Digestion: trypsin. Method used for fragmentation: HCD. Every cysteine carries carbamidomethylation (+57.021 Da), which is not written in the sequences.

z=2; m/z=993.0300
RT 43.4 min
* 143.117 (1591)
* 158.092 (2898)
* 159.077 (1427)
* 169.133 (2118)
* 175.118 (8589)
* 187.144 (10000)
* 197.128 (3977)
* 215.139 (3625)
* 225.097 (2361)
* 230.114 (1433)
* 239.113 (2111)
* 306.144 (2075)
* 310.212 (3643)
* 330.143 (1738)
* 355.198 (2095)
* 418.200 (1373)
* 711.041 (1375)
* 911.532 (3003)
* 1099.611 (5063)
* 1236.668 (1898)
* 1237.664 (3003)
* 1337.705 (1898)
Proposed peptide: TITGFQTHSTPVLLAAGDR (confidence 0.90)
Mods: none | Chemical formula: C87H141N25O28 | Precursor mass error: +3.9 ppm | Backbone bonds with an ion: 7 of 18 | Observed mass: 1984.045 Da | Order not shown by the fragments: T1-I2, T3-Q6, S9-T10, P11-A15, A16-D18
Marked peaks: 175.118 = y1+ | 418.200 = y4+ | 911.532 = y9+ | 1099.611 = y11+ | 1236.668 = y12+ | 1337.705 = y13+ | 215.139 = b2+ | 158.092 = y1-NH3+ | 330.143 = y3-NH3+ | 197.128 = b2-H2O+ | 355.198 = b4-H2O+ | 187.144 = a2+ | 159.077 = int(TG) | 225.097 = int(HS) | 230.114 = int(QT) | 239.113 = int(TH) | 306.144 = int(TGF) | 310.212 = int(PVL)